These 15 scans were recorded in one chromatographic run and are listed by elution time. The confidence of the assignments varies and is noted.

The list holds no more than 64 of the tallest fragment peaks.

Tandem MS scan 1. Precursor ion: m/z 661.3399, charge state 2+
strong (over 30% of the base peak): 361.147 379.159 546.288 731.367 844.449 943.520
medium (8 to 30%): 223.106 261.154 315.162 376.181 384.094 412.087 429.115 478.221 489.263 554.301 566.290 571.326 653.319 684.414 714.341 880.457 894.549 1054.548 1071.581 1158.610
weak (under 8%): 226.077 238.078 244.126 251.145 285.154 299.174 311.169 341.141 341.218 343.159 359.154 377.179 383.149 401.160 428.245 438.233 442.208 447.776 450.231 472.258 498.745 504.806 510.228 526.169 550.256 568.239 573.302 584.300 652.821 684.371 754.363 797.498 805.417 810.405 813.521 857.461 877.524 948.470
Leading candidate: YSQVLANGLDNK (confidence 0.99)
Mass error: -1.6 ppm
Bond coverage: 9 of 11
Neutral mass: 1320.665 Da
Annotation: 223.106 -> a(2), 244.126 -> y(2)-NH3, 261.154 -> y(2), 285.154 -> int NGL, 315.162 -> int SQV, 341.218 -> int QVL, 343.159 -> int LDN, 359.154 -> y(3)-NH3, 361.147 -> b(3)-H2O, 376.181 -> y(3), 379.159 -> b(3), 428.245 -> int SQVL, 450.231 -> a(4), 472.258 -> y(9)++, 478.221 -> b(4), 489.263 -> y(4), 546.288 -> y(5), 573.302 -> b(5)-H2O, 652.821 -> parent-NH3++, 714.341 -> y(7)-NH3, 731.367 -> y(7), 844.449 -> y(8), 943.520 -> y(9), 1054.548 -> y(10)-NH3, 1071.581 -> y(10), 1158.610 -> y(11)

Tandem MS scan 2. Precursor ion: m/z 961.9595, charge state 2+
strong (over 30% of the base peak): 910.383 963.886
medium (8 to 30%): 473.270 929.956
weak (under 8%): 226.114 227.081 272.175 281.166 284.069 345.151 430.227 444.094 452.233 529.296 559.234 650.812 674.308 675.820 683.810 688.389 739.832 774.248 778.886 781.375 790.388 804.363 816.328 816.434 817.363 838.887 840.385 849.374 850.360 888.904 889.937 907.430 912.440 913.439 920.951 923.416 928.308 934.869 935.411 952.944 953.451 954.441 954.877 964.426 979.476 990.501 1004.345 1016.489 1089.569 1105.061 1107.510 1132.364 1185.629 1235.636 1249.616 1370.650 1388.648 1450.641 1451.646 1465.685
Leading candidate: WGTLTDC(+57.02)VVM(+15.99)RDPQTK (confidence 0.90)
Mass error: +1.0 ppm
Bond coverage: 7 of 15
Neutral mass: 1921.904 Da
Annotation: 345.151 -> b(3), 473.270 -> y(4), 674.308 -> b(6), 781.375 -> y(13)-NH3++, 816.328 -> b(7)-H2O, 888.904 -> b(15)++, 929.956 -> parent-CH4SO++, 952.944 -> parent-H2O++, 953.451 -> parent-NH3++, 990.501 -> y(8), 1089.569 -> y(9), 1450.641 -> b(12), 1451.646 -> b(12) isotope, 1465.685 -> y(12)

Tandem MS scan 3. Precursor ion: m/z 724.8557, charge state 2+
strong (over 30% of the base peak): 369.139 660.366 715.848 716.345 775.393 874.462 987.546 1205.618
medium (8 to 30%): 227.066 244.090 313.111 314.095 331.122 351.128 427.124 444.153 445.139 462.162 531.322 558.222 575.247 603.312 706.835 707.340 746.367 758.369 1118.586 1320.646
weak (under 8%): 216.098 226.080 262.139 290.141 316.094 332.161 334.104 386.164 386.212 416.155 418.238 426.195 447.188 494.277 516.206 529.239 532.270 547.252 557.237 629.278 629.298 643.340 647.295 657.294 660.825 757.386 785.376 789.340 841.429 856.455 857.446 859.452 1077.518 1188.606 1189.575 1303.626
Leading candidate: QDSMLVDELRDK (confidence 0.99)
Mass error: -0.6 ppm
Bond coverage: 10 of 11
Species: Mus musculus
Neutral mass: 1447.697 Da
Annotation: 216.098 -> a(2), 226.080 -> b(2)-H2O, 227.066 -> b(2)-NH3, 244.090 -> b(2), 262.139 -> y(2), 313.111 -> b(3)-H2O, 314.095 -> b(3)-NH3, 316.094 -> int DSM-H2O, 331.122 -> b(3), 332.161 -> int SML, 334.104 -> int DSM, 418.238 -> y(3), 444.153 -> b(4)-H2O, 445.139 -> b(4)-NH3, 447.188 -> int DSML, 462.162 -> b(4), 494.277 -> y(8)++, 531.322 -> y(4), 547.252 -> a(5), 557.237 -> b(5)-H2O, 558.222 -> b(5)-NH3, 575.247 -> b(5), 603.312 -> y(10)++, 643.340 -> y(5)-NH3, 657.294 -> b(6)-NH3, 660.366 -> y(5), 660.825 -> y(11)++, 715.848 -> parent-H2O++, 716.345 -> parent-NH3++, 757.386 -> y(6)-H2O, 758.369 -> y(6)-NH3, 775.393 -> y(6), 789.340 -> b(7), 856.455 -> y(7)-H2O, 874.462 -> y(7), 987.546 -> y(8), 1118.586 -> y(9), 1205.618 -> y(10), 1303.626 -> y(11)-NH3, 1320.646 -> y(11)

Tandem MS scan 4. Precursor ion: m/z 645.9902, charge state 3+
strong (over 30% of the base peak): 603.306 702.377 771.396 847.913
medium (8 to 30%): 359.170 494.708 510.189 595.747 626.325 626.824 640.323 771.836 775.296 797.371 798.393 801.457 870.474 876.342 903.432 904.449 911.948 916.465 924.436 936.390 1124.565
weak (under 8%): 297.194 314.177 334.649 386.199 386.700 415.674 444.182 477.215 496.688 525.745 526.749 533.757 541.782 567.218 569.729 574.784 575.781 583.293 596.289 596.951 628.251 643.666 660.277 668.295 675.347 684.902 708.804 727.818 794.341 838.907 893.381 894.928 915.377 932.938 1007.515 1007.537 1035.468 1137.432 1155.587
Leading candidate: IQTNNNPFHVPIEEQR (confidence 0.90)
Mass error: -5.7 ppm
Bond coverage: 6 of 15
Species: Mus musculus
Neutral mass: 1934.949 Da
Annotation: 359.170 -> int NPF, 386.199 -> y(6)++, 444.182 -> int TNNN, 533.757 -> b(9)++, 574.784 -> b(10)-NH3++, 583.293 -> b(10)++, 626.325 -> y(10)++, 640.323 -> parent-NH3+++, 668.295 -> b(6)-NH3, 771.396 -> y(6), 838.907 -> y(14)-H2O++, 847.913 -> y(14)++, 870.474 -> y(7), 903.432 -> y(15)-NH3++, 911.948 -> y(15)++, 1007.537 -> y(8)

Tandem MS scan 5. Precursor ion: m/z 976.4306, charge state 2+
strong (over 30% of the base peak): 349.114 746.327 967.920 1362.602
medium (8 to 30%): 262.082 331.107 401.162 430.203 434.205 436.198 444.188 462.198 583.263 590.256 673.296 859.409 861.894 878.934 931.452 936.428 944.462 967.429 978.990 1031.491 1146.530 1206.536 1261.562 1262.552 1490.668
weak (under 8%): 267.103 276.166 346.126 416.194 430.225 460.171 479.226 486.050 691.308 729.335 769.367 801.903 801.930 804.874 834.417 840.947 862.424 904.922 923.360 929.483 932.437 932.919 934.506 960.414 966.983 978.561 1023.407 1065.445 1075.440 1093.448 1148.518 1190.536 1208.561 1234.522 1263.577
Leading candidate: M(+15.99)NSLQTDDTAVYYC(+57.02)VR (confidence 0.99)
Mass error: +0.8 ppm
Bond coverage: 8 of 15
Species: Mus musculus
Neutral mass: 1950.847 Da
Annotation: 262.082 -> b(2), 331.107 -> b(3)-H2O, 349.114 -> b(3), 430.225 -> int SLQT, 434.205 -> a(4), 444.188 -> b(4)-H2O, 462.198 -> b(4), 590.256 -> b(5), 673.296 -> b(6)-H2O, 691.308 -> b(6), 859.409 -> y(6), 967.429 -> parent-H2O++, 967.920 -> parent-NH3++, 1031.491 -> y(8), 1065.445 -> a(10), 1075.440 -> b(10)-H2O, 1093.448 -> b(10), 1146.530 -> y(9), 1261.562 -> y(10), 1362.602 -> y(11), 1490.668 -> y(12)

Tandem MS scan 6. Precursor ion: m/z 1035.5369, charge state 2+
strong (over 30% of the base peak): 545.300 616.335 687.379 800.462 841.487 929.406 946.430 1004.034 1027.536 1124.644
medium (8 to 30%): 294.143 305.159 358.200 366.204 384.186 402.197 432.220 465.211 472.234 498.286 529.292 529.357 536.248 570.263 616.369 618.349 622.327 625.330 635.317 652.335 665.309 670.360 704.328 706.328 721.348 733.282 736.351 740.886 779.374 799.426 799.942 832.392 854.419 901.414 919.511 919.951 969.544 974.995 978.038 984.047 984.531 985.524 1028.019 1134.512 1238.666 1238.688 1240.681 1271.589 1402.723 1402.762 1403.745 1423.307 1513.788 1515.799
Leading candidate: LTDQVM(+15.99)QNPQVLAALQER (confidence 0.99)
Mass error: +0.8 ppm
Bond coverage: 9 of 17
Species: Mus musculus
Neutral mass: 2069.059 Da
Annotation: 432.220 -> y(3), 545.300 -> y(4), 616.335 -> y(5), 670.360 -> y(6)-NH3, 687.379 -> y(6), 704.328 -> b(6), 800.462 -> y(7), 832.392 -> b(7), 919.951 -> y(16)-NH3++, 929.406 -> b(8)-NH3, 946.430 -> b(8), 1124.644 -> y(10), 1238.688 -> y(11), 1513.788 -> y(13)

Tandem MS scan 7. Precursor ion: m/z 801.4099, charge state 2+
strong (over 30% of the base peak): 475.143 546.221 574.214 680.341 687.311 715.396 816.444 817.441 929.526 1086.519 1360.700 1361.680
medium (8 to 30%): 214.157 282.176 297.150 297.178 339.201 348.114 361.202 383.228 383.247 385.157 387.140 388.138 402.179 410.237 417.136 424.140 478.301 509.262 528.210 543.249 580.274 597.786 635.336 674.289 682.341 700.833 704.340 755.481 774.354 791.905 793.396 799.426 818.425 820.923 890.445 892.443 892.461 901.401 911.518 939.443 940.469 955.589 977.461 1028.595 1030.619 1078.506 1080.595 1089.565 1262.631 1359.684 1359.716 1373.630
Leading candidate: (-17.03)-QM(+15.99)TDVVLTPATDALK (confidence 0.80)
Neutral mass: 1600.805 Da
Annotation: 383.228 -> int LTPA, 475.143 -> b(4), 546.221 -> a(5), 574.214 -> b(5), 715.396 -> y(7), 816.444 -> y(8), 911.518 -> y(9)-H2O, 929.526 -> y(9), 1028.595 -> y(10)

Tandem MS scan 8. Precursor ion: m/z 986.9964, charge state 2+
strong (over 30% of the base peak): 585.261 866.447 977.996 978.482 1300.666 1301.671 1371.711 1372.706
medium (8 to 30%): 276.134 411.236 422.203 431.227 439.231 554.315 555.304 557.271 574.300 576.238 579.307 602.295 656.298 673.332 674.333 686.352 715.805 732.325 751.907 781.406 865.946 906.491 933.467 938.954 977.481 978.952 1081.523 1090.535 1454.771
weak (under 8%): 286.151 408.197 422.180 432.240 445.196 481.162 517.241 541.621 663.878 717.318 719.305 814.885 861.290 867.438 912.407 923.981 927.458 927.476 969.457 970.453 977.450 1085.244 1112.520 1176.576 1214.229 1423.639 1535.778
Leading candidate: QNPVYAPLYFPEELHR (confidence 0.90)
Mass error: -3.1 ppm
Bond coverage: 7 of 15
Species: Mus musculus
Neutral mass: 1971.978 Da
Annotation: 408.197 -> int YFP, 411.236 -> a(4), 422.203 -> b(4)-NH3, 431.227 -> int PVYA, 439.231 -> b(4), 554.315 -> y(4), 574.300 -> a(5), 585.261 -> b(5)-NH3, 602.295 -> b(5), 656.298 -> b(6)-NH3, 673.332 -> b(6), 686.352 -> y(11)++, 865.946 -> y(14)++, 866.447 -> b(8)-NH3, 927.476 -> y(7), 977.996 -> parent-H2O++, 978.482 -> parent-NH3++, 1090.535 -> y(8), 1176.576 -> b(10)-NH3, 1300.666 -> y(10), 1301.671 -> y(10) isotope, 1371.711 -> y(11), 1372.706 -> y(11) isotope

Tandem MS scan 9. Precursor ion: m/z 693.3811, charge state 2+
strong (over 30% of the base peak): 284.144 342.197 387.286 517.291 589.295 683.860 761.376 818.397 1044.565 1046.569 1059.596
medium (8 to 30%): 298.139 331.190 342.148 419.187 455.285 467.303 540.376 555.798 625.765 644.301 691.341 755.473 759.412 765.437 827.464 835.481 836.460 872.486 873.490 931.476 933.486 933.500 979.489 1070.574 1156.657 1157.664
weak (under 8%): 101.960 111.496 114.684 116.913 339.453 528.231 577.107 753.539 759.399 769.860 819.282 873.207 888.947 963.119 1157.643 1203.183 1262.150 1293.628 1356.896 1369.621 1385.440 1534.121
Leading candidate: DLILLGATAVEDR (confidence 0.99)
Mass error: -6.2 ppm
Bond coverage: 7 of 12
Species: Mus musculus
Neutral mass: 1384.748 Da
Annotation: 342.197 -> b(3), 419.187 -> y(3), 455.285 -> b(4), 589.295 -> y(5), 761.376 -> y(7), 818.397 -> y(8), 931.476 -> y(9), 1044.565 -> y(10), 1157.643 -> y(11)

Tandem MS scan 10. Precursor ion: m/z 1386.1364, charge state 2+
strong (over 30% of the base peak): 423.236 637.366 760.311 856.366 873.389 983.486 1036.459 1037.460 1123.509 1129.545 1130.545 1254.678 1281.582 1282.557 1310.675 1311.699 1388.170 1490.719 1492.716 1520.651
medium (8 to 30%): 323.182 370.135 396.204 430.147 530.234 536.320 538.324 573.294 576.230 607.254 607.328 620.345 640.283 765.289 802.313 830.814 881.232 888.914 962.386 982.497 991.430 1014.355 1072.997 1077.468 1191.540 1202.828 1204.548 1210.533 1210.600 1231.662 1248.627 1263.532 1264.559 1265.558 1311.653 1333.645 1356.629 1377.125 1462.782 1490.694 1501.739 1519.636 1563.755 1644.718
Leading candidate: NDAESSGVLYSSAPTYFC(+57.02)GQTLTFR (confidence 0.90)
Mass error: +1.4 ppm
Bond coverage: 11 of 24
Species: Mus musculus
Neutral mass: 2770.258 Da
Annotation: 423.236 -> y(3), 536.320 -> y(4), 620.345 -> y(5)-NH3, 637.366 -> y(5), 760.311 -> b(8), 856.366 -> b(9)-NH3, 873.389 -> b(9), 982.497 -> y(8), 1036.459 -> b(10), 1037.460 -> b(10) isotope, 1123.509 -> b(11), 1129.545 -> y(9), 1130.545 -> y(9) isotope, 1210.533 -> b(12), 1263.532 -> b(13)-H2O, 1281.582 -> b(13), 1377.125 -> parent-H2O++, 1490.719 -> y(12)

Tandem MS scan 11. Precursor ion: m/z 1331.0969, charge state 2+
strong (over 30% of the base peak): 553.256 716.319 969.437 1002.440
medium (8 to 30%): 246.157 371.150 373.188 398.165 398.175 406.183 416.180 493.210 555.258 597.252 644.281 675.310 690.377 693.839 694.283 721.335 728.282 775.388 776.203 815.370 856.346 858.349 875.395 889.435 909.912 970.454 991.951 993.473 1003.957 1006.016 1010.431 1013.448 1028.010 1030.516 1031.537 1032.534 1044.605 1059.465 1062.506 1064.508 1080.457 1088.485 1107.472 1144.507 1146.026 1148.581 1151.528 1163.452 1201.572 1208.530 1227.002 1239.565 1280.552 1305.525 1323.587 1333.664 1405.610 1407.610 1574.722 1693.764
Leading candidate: SSSTAYMQLSSLTSEDSAVYFC(+57.02)AR (confidence 0.90)
Mass error: +2.2 ppm
Bond coverage: 10 of 23
Neutral mass: 2660.179 Da
Annotation: 246.157 -> y(2), 373.188 -> int MQL, 406.183 -> y(3), 416.180 -> b(5)-H2O, 553.256 -> y(4), 597.252 -> b(6), 716.319 -> y(5), 728.282 -> b(7), 856.346 -> b(8), 969.437 -> b(9), 1088.485 -> y(9), 1239.565 -> b(12)-NH3, 1405.610 -> y(12)

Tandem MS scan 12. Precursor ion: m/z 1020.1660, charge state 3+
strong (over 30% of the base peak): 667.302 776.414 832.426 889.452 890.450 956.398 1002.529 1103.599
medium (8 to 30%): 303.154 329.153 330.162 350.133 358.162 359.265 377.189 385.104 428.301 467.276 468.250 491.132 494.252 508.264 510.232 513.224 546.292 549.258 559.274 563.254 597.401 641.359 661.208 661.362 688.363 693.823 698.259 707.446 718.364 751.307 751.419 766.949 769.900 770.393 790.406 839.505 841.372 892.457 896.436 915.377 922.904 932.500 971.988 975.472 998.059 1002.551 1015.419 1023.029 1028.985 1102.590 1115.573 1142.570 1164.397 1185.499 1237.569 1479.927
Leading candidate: ASPGEPQPPAPDTSSFDYLVIGGGSGGLASAR (confidence 0.60)
Neutral mass: 3057.476 Da
Annotation: 667.302 -> b(7), 832.426 -> y(10), 889.452 -> y(11), 890.450 -> y(11) isotope, 1002.529 -> y(12)

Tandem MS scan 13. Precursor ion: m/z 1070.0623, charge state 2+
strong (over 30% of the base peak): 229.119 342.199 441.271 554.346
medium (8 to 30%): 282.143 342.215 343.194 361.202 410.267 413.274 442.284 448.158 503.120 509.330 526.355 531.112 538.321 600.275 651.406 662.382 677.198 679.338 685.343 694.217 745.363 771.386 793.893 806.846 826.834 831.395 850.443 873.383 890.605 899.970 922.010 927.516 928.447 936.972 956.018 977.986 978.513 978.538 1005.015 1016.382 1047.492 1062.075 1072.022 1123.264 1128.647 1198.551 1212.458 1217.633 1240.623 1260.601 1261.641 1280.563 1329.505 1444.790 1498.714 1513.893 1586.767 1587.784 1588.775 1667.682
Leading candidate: DILVLPLDLTDTSSHEAATK (confidence 0.90)
Mass error: -0.3 ppm
Bond coverage: 6 of 19
Species: Mus musculus
Neutral mass: 2138.110 Da
Annotation: 229.119 -> b(2), 342.199 -> b(3), 413.274 -> a(4), 441.271 -> b(4), 526.355 -> a(5), 554.346 -> b(5), 651.406 -> b(6), 956.018 -> y(18)++, 1260.601 -> y(12)

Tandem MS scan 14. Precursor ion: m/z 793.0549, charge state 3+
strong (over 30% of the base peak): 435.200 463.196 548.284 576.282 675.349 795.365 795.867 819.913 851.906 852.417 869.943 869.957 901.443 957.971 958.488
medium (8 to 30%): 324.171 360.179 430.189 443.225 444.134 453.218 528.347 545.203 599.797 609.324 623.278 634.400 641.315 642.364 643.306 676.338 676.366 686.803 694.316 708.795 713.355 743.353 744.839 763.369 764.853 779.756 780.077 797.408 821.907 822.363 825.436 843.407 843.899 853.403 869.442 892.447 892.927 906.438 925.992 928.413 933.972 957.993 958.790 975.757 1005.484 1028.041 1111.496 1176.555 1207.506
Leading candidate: (-17.03)-QFGFIVLTTSAGIM(+15.99)DHEEARR (confidence 0.90)
Mass error: -4.4 ppm
Bond coverage: 7 of 20
Species: Mus musculus
Neutral mass: 2376.143 Da
Annotation: 435.200 -> a(4), 463.196 -> b(4), 548.284 -> a(5), 576.282 -> b(5), 643.306 -> y(5)-NH3, 675.349 -> b(6), 694.316 -> y(12)++, 744.839 -> y(13)++, 763.369 -> y(14)-CH4SO++, 795.365 -> y(14)++, 795.867 -> y(14)++ isotope, 797.408 -> y(6), 819.913 -> y(15)-CH4SO++, 843.407 -> y(15)-NH3++, 851.906 -> y(15)++, 869.442 -> y(16)-CH4SO++, 869.943 -> y(16)-CH4SO++ isotope, 892.447 -> y(16)-H2O++, 892.927 -> y(16)-NH3++, 901.443 -> y(16)++, 925.992 -> y(17)-CH4SO++, 957.993 -> y(17)++

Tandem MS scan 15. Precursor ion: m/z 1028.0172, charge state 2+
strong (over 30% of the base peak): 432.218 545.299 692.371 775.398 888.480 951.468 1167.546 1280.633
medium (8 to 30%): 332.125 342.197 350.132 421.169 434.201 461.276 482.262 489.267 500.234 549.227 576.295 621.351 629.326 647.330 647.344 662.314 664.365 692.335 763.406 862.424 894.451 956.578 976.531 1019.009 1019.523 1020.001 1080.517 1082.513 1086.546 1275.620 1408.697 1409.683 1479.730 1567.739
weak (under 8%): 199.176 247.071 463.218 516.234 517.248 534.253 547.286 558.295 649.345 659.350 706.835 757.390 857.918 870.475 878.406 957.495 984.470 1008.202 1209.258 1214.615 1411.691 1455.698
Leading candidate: LIDFSAQISEGMAFIEQR (confidence 0.99)
Mass error: +2.7 ppm
Bond coverage: 13 of 17
Species: Mus musculus
Neutral mass: 2054.020 Da
Annotation: 332.125 -> int DFS-H2O, 342.197 -> b(3), 350.132 -> int DFS, 421.169 -> int DFSA, 432.218 -> y(3), 434.201 -> int FSAQ, 461.276 -> a(4), 463.218 -> int IDFS, 489.267 -> b(4), 545.299 -> y(4), 558.295 -> b(5)-H2O, 576.295 -> b(5), 629.326 -> b(6)-H2O, 647.344 -> b(6), 692.371 -> y(5), 757.390 -> b(7)-H2O, 763.406 -> y(6), 775.398 -> b(7), 870.475 -> b(8)-H2O, 888.480 -> b(8), 894.451 -> y(7), 951.468 -> y(8), 957.495 -> b(9)-H2O, 1019.009 -> parent-H2O++, 1080.517 -> y(9), 1086.546 -> b(10)-H2O, 1167.546 -> y(10), 1280.633 -> y(11), 1408.697 -> y(12), 1479.730 -> y(13)

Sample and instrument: The sample was obtained from Mus musculus. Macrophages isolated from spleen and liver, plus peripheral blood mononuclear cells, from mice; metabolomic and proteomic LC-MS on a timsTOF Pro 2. Enzymatic digestion was performed using trypsin. The mass spectrometer was timsTOF Pro 2.